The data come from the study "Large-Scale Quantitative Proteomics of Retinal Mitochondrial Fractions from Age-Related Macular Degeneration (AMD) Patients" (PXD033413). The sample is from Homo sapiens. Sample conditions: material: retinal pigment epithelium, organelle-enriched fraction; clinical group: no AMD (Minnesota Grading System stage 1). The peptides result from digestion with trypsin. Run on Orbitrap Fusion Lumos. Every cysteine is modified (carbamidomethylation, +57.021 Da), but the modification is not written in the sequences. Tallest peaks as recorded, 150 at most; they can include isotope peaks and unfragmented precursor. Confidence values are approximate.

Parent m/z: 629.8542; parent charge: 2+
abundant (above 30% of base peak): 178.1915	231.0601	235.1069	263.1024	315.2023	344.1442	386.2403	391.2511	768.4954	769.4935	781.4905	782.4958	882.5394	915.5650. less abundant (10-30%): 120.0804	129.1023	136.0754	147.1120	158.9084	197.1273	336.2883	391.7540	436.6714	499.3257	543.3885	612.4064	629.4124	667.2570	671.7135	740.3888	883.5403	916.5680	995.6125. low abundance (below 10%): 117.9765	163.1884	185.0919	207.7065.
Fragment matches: {"120.0804": "F immonium", "129.1023": "y_1-H2O", "147.1120": "y_1", "231.0601": "b_2", "315.2023": "y_3", "344.1442": "b_3", "386.2403": "y_4", "499.3257": "y_5", "612.4064": "y_6", "768.4954": "y_8", "769.4935": "y_8 isotope", "915.5650": "y_9", "916.5680": "y_9 isotope"}
Proposed peptide: DDLFGVILAPAK
How sure: almost certain
Runners-up: none close
Calculated mass: 1257.6969 Da | Mass error: -2.4 ppm | Explained intensity: 45% | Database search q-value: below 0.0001 | Source protein: Solute carrier family 12 member 9 (SLC12A9, Q9BXP2) | Protein's organism: Homo sapiens | Order not fixed by the main ion series: G5-V6, P10-A11